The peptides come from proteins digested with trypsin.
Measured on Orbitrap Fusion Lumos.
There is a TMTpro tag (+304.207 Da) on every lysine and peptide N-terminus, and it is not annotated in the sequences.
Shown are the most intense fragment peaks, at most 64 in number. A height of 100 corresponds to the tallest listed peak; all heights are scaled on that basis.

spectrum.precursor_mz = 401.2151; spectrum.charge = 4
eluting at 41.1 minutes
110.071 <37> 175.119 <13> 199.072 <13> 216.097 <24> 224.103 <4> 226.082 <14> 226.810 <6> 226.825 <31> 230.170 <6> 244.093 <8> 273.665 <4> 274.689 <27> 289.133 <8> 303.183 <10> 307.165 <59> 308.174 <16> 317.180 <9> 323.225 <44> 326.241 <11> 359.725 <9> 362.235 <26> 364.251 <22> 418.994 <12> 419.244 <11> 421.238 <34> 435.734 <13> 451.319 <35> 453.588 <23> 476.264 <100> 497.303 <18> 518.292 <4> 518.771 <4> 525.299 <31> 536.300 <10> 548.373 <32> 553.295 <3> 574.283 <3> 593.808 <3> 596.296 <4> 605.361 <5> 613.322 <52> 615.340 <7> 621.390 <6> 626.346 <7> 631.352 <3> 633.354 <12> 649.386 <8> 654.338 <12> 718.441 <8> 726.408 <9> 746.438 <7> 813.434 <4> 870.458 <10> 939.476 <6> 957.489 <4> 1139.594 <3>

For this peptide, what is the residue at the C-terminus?
R, that is, arginine.

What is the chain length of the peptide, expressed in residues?
Residue count: 12.

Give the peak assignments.
* 175.119 = y1 +R
* 419.244 = y3 +LM
* 476.264 = y4 +G
* 613.322 = y5 +H
* 307.165 = y5++
* 726.408 = y6 +L
* 813.434 = y7 +S
* 870.458 = y8 +G
* 435.734 = y8++
* 957.489 = y9 +S
* 289.133 = y2-NH3
* 596.296 = y5-NH3
* 939.476 = y9-H2O
* 518.771 = y10-H2O++
* 308.174 = internal LHG
* 110.071 = Imm-H

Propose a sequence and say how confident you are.
NEPSGSLHGLMR, confident

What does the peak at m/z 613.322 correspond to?
At m/z 613.322: y5, corresponding to the last 5 residues (HGLMR), charge 1+.

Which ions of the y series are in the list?
y1, y3, y4, y5, y6, y7, y8 and y9.

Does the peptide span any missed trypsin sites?
No missed sites.